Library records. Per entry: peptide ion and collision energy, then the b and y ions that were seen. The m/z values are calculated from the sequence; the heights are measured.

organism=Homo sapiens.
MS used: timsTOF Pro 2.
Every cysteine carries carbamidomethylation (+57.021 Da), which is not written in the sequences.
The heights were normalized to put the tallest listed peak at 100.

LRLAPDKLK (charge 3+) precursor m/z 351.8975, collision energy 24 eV
(260.197 65.0) <y2>
(270.192 39.9) <b2>
(300.689 16.6) <y5++>
(383.277 75.3) <b3>
(388.292 40.8) <y3>
(454.314 100.0) <b4>
(503.319 50.7) <y4>
(600.372 36.8) <y5>
(666.393 57.4) <b6>
(671.409 62.8) <y6>
(794.488 69.0) <b7>

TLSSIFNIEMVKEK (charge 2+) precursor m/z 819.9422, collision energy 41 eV
(215.139 68.3) <b2>
(276.155 12.0) <y2>
(302.171 50.0) <b3>
(389.203 41.4) <b4>
(404.250 48.6) <y3>
(502.287 45.2) <b5>
(503.319 65.4) <y4>
(634.359 56.7) <y5>
(763.398 36.1) <b7>
(763.402 44.7) <y6>
(876.483 100.0) <b8>
(876.486 25.0) <y7>
(990.529 35.6) <y8>
(1137.597 24.0) <y9>
(1235.634 17.3) <b11>
(1250.681 35.1) <y10>
(1337.713 34.1) <y11>
(1424.745 33.2) <y12>
(1492.772 30.3) <b13>

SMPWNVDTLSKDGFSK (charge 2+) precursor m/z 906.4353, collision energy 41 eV
(219.080 64.0) <b2>
(316.133 68.4) <b3>
(381.213 100.0) <y3>
(438.235 80.7) <y4>
(553.262 69.3) <y5>
(616.255 60.5) <b5>
(715.323 38.6) <b6>
(768.389 41.2) <y7>
(881.473 8.8) <y8>
(931.398 64.0) <b8>
(982.520 64.9) <y9>
(1097.547 92.1) <y10>
(1196.616 46.5) <y11>
(1259.609 66.7) <b11>

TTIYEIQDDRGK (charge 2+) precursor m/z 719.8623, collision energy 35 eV
(203.103 63.7) <b2>
(316.187 30.1) <b3>
(360.235 100.0) <y3>
(475.262 33.7) <y4>
(479.250 56.0) <b4>
(590.289 47.1) <y5>
(608.293 58.0) <b5>
(718.348 59.1) <y6>
(721.377 45.1) <b6>
(831.432 83.9) <y7>
(960.474 34.2) <y8>
(1079.489 42.0) <b9>
(1123.538 40.4) <y9>
(1236.622 45.6) <y10>

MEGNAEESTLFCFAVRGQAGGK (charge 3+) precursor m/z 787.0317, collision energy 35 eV
(261.090 37.6) <b2>
(318.112 51.7) <b3>
(422.243 37.6) <y9++>
(460.251 38.4) <y5>
(503.192 38.4) <b5>
(632.234 40.3) <b6>
(649.327 42.6) <y12++>
(705.869 24.0) <y13++>
(756.393 34.6) <y14++>
(761.277 19.0) <b7>
(799.909 27.0) <y15++>
(843.480 19.4) <y9>
(864.430 67.7) <y16++>
(928.952 48.3) <y17++>
(949.357 30.4) <b9>
(964.470 100.0) <y18++>
(1021.492 54.7) <y19++>
(1049.970 20.5) <b19++>
(1050.002 49.4) <y20++>
(1114.524 49.4) <y21++>
(1150.579 20.5) <y11>
(1209.509 20.5) <b11>
(1511.779 14.8) <y14>

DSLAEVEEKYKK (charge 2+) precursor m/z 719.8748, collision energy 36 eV
(316.150 57.0) <b3>
(387.187 21.8) <b4>
(438.271 50.8) <y3>
(516.230 52.5) <b5>
(566.366 100.0) <y4>
(615.298 52.0) <b6>
(824.451 49.7) <y6>
(923.520 84.4) <y7>
(1052.562 30.7) <y8>
(1123.599 23.5) <y9>
(1164.542 39.1) <b10>
(1236.683 40.8) <y10>

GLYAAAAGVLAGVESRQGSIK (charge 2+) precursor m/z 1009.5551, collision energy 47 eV
(405.213 77.6) <b4>
(547.287 51.8) <b6>
(618.325 90.6) <b7>
(675.346 78.8) <b8>
(774.414 31.8) <b9>
(775.442 22.4) <y7>
(887.499 91.7) <b10>
(904.485 100.0) <y8>
(1131.612 90.6) <y11>
(1244.696 77.6) <y12>
(1400.786 76.5) <y14>
(1542.860 71.8) <y16>

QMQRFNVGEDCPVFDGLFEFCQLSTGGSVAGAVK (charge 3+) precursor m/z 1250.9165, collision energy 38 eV
(544.345 55.4) <y6>
(745.420 52.7) <y9>
(781.348 6.1) <b13++>
(805.896 98.6) <y16++>
(846.468 100.0) <y10>
(1193.591 75.7) <y23++>
(1209.038 45.3) <b20++>
(1273.606 18.2) <y24++>
(1481.742 14.9) <y15>

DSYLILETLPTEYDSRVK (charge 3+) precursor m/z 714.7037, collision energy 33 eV
(366.130 66.2) <b3>
(479.214 41.3) <b4>
(489.314 18.7) <y4>
(547.777 100.0) <y9++>
(592.298 25.7) <b5>
(604.320 22.1) <y10++>
(654.843 18.7) <y11++>
(705.382 19.0) <b6>
(719.365 24.9) <y12++>
(767.405 21.2) <y6>
(775.907 39.9) <y13++>
(832.449 50.3) <y14++>
(888.991 31.0) <y15++>
(896.447 19.0) <y7>
(970.522 17.3) <y16++>
(997.495 16.8) <y8>
(998.499 7.0) <b17++>
(1094.548 18.2) <y9>
(1207.632 23.7) <y10>
(1308.679 10.1) <y11>

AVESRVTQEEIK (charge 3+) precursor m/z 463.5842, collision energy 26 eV
(389.239 27.9) <y3>
(518.282 31.1) <y4>
(545.299 42.3) <y9++>
(609.820 100.0) <y10++>
(646.341 13.5) <y5>
(659.354 36.9) <y11++>
(743.405 17.9) <b7>
(747.388 28.9) <y6>
(1000.506 22.1) <b9>

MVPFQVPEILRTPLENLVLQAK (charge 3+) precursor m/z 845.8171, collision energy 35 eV
(346.208 47.1) <y3>
(459.293 43.8) <y4>
(475.237 49.2) <b4>
(603.296 55.6) <b5>
(702.364 10.7) <b6>
(747.954 62.0) <y13++>
(785.488 54.5) <y7>
(799.417 87.7) <b7>
(917.543 64.2) <y16++>
(967.078 44.4) <y17++>
(1031.107 100.0) <y18++>
(1104.641 59.9) <y19++>
(1153.168 44.4) <y20++>

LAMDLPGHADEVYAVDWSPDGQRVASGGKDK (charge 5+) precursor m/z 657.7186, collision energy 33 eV
(431.196 22.0) <b4>
(544.280 48.7) <b5>
(551.802 86.7) <y11++>
(609.315 64.6) <y12++>
(625.298 62.6) <b12++>
(657.842 100.0) <y13++>
(698.354 42.7) <b7>
(701.358 47.3) <y14++>
(742.348 58.6) <b14++>
(794.397 6.7) <y15++>
(851.911 86.7) <y16++>
(906.450 78.7) <b9>
(1045.575 54.0) <y10>
(1132.551 40.7) <y21++>
(1150.520 40.0) <b11>
(1249.588 46.7) <b12>

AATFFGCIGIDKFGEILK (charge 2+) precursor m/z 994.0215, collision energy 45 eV
(244.129 48.2) <b3>
(260.197 58.3) <y2>
(391.198 58.3) <b4>
(538.266 45.3) <b5>
(559.345 40.0) <y5>
(706.413 49.4) <y6>
(755.318 44.7) <b7>
(834.508 40.6) <y7>
(868.402 100.0) <b8>
(925.424 64.1) <b9>
(949.535 29.4) <y8>
(1038.508 46.5) <b10>
(1062.619 20.6) <y9>
(1119.641 25.9) <y10>
(1153.535 44.7) <b11>
(1232.725 19.4) <y11>
(1281.630 59.4) <b12>
(1392.755 18.8) <y12>
(1449.777 38.8) <y13>
(1485.719 18.8) <b14>

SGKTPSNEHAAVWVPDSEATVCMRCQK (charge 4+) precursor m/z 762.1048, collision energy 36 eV
(273.156 39.9) <b3>
(374.203 100.0) <b4>
(401.190 60.7) <b8++>
(469.720 49.1) <b9++>
(505.239 49.1) <b10++>
(540.757 93.8) <b11++>
(558.288 48.5) <b6>
(577.267 47.2) <y9++>
(590.291 70.6) <b12++>
(591.303 54.6) <y4>
(672.331 49.7) <b7>
(683.331 38.6) <b13++>
(685.305 66.9) <y11++>
(722.344 63.2) <y5>
(732.865 78.5) <b14++>
(791.345 61.3) <y13++>
(801.374 60.1) <b8>
(840.879 60.1) <y14++>
(882.374 44.2) <y6>
(933.918 38.6) <y15++>
(938.433 57.0) <b9>
(981.443 43.6) <y7>
(983.453 39.9) <y16++>
(1018.971 44.8) <y17++>
(1054.490 71.8) <y18++>
(1082.490 30.7) <y8>
(1082.519 31.3) <b21++>
(1123.019 61.3) <y19++>
(1153.527 57.0) <y9>
(1162.534 44.2) <b22++>
(1282.570 41.7) <y10>